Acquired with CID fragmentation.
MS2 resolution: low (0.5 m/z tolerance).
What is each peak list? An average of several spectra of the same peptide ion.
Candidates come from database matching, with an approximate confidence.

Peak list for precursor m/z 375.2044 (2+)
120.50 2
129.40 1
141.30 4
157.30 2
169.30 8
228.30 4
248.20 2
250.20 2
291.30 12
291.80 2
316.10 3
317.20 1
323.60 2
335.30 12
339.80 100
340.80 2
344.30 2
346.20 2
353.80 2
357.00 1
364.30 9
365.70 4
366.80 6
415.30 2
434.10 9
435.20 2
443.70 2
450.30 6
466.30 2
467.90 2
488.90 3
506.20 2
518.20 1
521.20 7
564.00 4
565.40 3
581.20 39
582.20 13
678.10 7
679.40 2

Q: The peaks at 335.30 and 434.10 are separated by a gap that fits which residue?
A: Observed difference: 98.80. Matching residue: valine (V). Residue mass: 99.07.

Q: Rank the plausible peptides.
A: APFVMGK (confidence 0.95)

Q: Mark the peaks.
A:
339.80  y6^2+
581.20  y5
582.20  y5 13C
335.30  y3
291.30  y5^2+
434.10  y4
316.10  b3
435.20  y4 13C